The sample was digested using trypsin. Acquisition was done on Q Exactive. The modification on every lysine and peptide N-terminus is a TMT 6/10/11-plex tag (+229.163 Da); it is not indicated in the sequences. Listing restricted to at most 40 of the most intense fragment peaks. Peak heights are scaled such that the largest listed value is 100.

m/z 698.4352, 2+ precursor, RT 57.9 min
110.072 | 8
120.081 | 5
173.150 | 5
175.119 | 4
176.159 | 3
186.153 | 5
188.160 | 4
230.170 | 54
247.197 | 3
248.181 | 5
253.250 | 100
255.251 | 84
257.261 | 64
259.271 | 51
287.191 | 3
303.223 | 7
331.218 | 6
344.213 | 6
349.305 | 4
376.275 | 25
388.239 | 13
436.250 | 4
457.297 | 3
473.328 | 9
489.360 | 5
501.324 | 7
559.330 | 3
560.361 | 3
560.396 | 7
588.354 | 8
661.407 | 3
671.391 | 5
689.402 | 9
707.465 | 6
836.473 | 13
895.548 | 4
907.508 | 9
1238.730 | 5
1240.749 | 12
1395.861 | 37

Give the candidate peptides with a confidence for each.
TGLSTFALK, 99%

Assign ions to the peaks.
120.081 Imm-F, 230.170 tag ion, 303.223 a1, 331.218 b1, 376.275 y1, 388.239 b2, 473.328 a3, 489.360 y2, 501.324 b3, 560.361 a4, 560.396 y3, 588.354 b4, 661.407 a5, 671.391 b5-H2O, 689.402 b5, 707.465 y4, 836.473 b6, 895.548 y6, 907.508 b7, 1395.861 p

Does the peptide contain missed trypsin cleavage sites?
There are none.

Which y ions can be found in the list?
y1, y2, y3, y4 and y6.